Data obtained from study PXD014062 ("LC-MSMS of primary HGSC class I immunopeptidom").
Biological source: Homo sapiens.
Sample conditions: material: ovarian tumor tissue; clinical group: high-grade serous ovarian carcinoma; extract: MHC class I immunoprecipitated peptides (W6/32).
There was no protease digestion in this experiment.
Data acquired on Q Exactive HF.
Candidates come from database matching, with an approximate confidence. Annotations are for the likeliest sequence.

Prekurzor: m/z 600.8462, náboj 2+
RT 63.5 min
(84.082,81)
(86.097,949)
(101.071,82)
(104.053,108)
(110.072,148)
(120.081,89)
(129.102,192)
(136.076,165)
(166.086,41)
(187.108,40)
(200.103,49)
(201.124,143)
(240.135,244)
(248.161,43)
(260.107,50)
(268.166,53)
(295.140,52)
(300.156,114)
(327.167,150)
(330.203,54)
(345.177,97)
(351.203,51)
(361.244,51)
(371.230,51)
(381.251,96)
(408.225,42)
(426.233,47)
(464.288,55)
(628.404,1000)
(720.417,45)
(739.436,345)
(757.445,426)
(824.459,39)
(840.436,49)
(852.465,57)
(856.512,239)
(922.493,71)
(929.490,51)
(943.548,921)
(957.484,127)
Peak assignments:
m/z 248.161: y2
m/z 361.244: y3
m/z 628.404: y6
m/z 757.445: y7
m/z 856.512: y8
m/z 943.548: y9
m/z 345.177: b4
m/z 840.436: b9
m/z 129.102: y1-H2O
m/z 739.436: y7-H2O
m/z 240.135: b3-H2O
m/z 327.167: b4-H2O
m/z 426.233: b5-H2O
m/z 187.108: int(SV)
m/z 201.124: int(SI)
m/z 268.166: int(PGL)
m/z 381.251: int(PGLI)
m/z 84.082: immonium K-NH3
m/z 86.097: immonium L/I
Hits:
  GSISVEPGLITK (99%)
PTMs: none | Molecular formula: C53H93N13O18 | Monoisotopic mass: 1199.6762 Da | Cleavages seen: 6 of 11 | Measured neutral mass: 1199.678 Da